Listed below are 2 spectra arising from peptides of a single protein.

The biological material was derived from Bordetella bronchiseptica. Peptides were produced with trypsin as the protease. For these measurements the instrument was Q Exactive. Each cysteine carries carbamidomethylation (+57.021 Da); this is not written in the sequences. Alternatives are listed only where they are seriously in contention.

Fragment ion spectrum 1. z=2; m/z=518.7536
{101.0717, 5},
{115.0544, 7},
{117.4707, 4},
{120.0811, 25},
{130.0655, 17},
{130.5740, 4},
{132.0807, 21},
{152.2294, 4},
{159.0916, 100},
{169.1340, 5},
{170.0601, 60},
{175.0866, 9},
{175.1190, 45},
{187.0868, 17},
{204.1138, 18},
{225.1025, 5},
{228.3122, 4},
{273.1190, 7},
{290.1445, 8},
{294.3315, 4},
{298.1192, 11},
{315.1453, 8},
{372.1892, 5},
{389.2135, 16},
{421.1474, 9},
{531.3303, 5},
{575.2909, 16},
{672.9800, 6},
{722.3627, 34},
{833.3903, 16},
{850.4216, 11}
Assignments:
- 175.1190: y1
- 290.1445: y2
- 389.2135: y3
- 575.2909: y4
- 722.3627: y5
- 850.4216: y6
- 315.1453: b2
- 273.1190: y2-NH3
- 372.1892: y3-NH3
- 833.3903: y6-NH3
- 298.1192: b2-NH3
- 101.0717: immonium Q
- 120.0811: immonium F
- 159.0916: immonium W
Rank 1: WQFWVDR, almost certain, 99%

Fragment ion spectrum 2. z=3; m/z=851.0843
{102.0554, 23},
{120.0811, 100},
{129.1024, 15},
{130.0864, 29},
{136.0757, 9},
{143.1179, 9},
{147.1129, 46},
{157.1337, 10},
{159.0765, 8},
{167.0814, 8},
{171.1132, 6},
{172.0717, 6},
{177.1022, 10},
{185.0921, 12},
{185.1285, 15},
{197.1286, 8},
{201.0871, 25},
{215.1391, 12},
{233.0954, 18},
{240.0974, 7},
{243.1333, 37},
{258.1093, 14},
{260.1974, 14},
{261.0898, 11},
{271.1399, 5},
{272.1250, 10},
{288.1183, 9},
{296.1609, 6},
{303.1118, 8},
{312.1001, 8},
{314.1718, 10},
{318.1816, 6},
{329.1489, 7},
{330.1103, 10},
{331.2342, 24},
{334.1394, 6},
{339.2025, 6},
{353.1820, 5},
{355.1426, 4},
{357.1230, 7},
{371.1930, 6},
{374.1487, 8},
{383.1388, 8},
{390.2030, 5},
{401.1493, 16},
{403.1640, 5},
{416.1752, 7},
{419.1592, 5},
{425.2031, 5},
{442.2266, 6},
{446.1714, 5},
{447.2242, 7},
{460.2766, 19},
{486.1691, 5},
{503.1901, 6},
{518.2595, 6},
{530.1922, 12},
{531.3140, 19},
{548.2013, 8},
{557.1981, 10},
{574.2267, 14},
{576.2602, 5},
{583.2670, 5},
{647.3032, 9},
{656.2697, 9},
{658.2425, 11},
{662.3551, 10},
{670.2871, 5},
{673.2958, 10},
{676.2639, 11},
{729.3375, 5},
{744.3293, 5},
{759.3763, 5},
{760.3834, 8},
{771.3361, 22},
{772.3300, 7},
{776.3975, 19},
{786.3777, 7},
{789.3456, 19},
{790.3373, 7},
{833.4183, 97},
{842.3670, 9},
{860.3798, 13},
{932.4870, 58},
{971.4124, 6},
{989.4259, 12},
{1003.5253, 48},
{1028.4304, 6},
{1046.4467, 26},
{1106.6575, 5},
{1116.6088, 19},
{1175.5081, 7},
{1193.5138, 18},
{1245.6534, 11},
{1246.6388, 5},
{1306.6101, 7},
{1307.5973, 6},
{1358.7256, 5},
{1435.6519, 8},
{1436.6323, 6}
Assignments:
- 147.1129: y1
- 260.1974: y2
- 331.2342: y3
- 460.2766: y4
- 531.3140: y5
- 662.3551: y6
- 776.3975: y7
- 833.4183: y8
- 932.4870: y9
- 1003.5253: y10
- 1116.6088: y11
- 1245.6534: y12
- 1358.7256: y13
- 261.0898: b2
- 419.1592: b4
- 548.2013: b5
- 676.2639: b6
- 789.3456: b7
- 860.3798: b8
- 989.4259: b9
- 1046.4467: b10
- 1193.5138: b11
- 1306.6101: b12
- 1435.6519: b13
- 129.1024: y1-H2O
- 130.0864: y1-NH3
- 759.3763: y7-NH3
- 330.1103: b3-H2O
- 401.1493: b4-H2O
- 530.1922: b5-H2O
- 771.3361: b7-H2O
- 842.3670: b8-H2O
- 971.4124: b9-H2O
- 1028.4304: b10-H2O
- 1175.5081: b11-H2O
- 102.0554: a1
- 233.0954: a2
- 143.1179: int. AV-CO
- 157.1337: int. LA-CO
- 159.0765: int. SA
- 171.1132: int. AV
- 172.0717: int. GN
- 185.1285: int. LA
- 201.0871: int. AE
- 215.1391: int. LE-CO
- 240.0974: int. EQ-H2O
- 243.1333: int. LE
- 258.1093: int. EQ
- 271.1399: int. VGN
- 272.1250: int. AEA
- 288.1183: int. SAE
- 296.1609: int. LAE-H2O
- 303.1118: int. GNM
- 314.1718: int. LAE
- 318.1816: int. GFL
- 334.1394: int. EGF
- 353.1820: int. EQL-H2O
- 371.1930: int. EQL
- 374.1487: int. GNMA
- 390.2030: int. FLE
- 403.1640: int. MAEA
- 416.1752: int. SAEQ
- 442.2266: int. AEQL
- 446.1714: int. NMAE
- 447.2242: int. EGFL
- 120.0811: immonium F
Rank 1: EMSAEQLAEGFLEIAVGNMAEAIK, almost certain, 99%

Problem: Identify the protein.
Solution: Hydantoinase B/oxoprolinase (L490_2794, A0ABR4RJK1).

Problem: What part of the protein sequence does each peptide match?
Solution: WQFWVDR (3-9), EMSAEQLAEGFLEIAVGNMAEAIK (408-431).

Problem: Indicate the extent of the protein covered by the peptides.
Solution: The peptides include 31 of the 1207 residues of the protein (3%).